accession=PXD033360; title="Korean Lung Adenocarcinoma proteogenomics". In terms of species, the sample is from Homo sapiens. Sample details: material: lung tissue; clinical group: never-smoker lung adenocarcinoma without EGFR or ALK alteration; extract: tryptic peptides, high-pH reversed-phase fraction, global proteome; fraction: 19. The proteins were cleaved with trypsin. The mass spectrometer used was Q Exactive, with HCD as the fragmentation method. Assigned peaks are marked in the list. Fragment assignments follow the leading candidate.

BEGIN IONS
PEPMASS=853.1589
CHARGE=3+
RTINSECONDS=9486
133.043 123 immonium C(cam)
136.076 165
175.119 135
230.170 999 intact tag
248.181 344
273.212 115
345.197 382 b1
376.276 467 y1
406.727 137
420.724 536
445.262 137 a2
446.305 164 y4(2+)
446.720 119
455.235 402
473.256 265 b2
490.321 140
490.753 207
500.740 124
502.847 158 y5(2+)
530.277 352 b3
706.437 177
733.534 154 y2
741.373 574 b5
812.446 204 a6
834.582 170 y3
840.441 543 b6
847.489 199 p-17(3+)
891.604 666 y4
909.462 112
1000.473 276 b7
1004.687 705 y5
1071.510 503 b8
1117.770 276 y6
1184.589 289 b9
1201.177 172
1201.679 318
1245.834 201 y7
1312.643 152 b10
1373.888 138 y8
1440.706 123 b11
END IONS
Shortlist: {"(+229.16)-DQGPNVC(+57.02)ALQQILGTK(+229.16)K(+229.16)": "almost certain, 99%"}
Chemical formula: C103[13C]12H196N27[15N]3O32S | Matched intensity: 72% | Cleavages seen: 15 of 16 | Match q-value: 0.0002 | Protein match: Periostin (POSTN, Q15063) | Species: Homo sapiens | Neutral mass: 2556.455 Da